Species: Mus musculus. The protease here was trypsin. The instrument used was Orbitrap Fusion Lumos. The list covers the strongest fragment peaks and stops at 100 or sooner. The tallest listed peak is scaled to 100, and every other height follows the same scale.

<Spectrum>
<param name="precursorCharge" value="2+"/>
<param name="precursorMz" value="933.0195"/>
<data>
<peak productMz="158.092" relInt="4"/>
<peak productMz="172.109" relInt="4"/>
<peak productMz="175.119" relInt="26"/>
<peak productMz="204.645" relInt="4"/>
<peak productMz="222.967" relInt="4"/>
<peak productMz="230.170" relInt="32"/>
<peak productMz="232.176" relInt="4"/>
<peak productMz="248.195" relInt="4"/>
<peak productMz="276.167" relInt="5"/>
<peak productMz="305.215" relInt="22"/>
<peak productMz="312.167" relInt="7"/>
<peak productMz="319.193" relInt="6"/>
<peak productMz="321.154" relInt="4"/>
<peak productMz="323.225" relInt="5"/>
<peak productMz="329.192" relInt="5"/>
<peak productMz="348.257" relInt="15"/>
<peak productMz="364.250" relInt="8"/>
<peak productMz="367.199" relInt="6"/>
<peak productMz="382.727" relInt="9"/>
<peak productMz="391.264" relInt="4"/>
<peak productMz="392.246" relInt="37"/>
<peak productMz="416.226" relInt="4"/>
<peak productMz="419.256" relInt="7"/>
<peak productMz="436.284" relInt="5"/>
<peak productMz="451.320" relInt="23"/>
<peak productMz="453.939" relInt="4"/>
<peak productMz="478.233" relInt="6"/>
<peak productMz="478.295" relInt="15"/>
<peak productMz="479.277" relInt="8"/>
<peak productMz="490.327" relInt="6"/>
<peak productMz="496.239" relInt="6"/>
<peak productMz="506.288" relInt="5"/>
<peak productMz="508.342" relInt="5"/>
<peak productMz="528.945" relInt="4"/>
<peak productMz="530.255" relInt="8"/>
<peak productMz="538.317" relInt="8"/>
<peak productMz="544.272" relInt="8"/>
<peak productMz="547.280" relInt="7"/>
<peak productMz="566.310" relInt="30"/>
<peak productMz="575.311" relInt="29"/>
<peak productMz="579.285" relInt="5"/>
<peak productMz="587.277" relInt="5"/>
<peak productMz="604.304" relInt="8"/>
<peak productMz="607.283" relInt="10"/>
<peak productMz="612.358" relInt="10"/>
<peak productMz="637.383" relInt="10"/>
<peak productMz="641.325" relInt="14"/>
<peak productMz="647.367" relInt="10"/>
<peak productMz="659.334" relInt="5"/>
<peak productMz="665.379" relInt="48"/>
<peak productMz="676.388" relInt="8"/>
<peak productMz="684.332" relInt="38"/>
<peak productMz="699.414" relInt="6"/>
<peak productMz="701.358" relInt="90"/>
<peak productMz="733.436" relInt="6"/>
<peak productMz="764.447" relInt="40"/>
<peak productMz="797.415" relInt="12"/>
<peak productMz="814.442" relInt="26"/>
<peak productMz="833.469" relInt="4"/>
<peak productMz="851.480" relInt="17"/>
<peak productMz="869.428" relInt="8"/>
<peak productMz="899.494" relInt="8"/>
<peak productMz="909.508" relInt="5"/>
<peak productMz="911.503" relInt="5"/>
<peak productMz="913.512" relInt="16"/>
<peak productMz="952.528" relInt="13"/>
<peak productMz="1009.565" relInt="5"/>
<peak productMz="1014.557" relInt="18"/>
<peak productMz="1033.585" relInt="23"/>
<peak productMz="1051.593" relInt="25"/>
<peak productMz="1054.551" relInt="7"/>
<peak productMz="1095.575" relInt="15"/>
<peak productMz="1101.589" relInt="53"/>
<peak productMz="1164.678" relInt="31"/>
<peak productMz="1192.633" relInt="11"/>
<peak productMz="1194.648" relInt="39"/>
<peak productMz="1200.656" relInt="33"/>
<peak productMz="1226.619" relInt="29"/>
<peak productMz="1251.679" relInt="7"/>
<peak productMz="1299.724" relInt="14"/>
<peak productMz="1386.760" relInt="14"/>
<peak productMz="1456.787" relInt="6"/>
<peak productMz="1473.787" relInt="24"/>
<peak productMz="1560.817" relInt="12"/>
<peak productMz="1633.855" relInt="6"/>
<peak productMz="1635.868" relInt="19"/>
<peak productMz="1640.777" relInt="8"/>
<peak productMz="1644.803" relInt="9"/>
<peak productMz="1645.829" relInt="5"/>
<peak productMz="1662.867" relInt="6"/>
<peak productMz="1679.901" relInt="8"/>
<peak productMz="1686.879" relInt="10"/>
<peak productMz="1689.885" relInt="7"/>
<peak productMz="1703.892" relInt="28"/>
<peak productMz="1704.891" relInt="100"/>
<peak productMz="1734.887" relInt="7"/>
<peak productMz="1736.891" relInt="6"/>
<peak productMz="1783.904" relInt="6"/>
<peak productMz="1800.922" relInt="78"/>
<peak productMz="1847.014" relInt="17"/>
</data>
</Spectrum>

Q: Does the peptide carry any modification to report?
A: Yes - a TMTpro tag on the N-terminus.

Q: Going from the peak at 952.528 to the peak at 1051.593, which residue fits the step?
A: The spacing comes out at 99.065. That corresponds to valine (V), residue mass 99.068.

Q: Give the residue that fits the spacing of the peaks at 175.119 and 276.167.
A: The observed gap, 101.048, agrees with the residue mass of threonine (T), 101.048.

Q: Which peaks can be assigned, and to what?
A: y1-17 = 158.092; y1 = 175.119; y2 = 276.167; cleaved tag = 305.215; a1 = 364.250; b1 = 392.246; b2 = 479.277; y5-17 = 530.255; a3 = 538.317; y5 = 547.280; b3 = 566.310; y6-17 = 587.277; y6 = 604.304; a4 = 637.383; b4-18 = 647.367; b4 = 665.379; y7-17 = 684.332; y7 = 701.358; b5 = 764.447; y8-17 = 797.415; y8 = 814.442; b6-18 = 833.469; b6 = 851.480; y9 = 913.512; b7 = 952.528; y10 = 1014.557; b8-18 = 1033.585; b8 = 1051.593; y11 = 1101.589; b9 = 1164.678; y12 = 1200.656; y13 = 1299.724; y14 = 1386.760; y15 = 1473.787

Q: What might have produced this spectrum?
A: [+304.2071]-SSSVVSTVLPGPSSTR [0.99]

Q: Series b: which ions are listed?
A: b1, b2, b3, b4, b5, b6, b7, b8 and b9.

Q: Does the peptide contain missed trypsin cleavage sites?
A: No site was missed.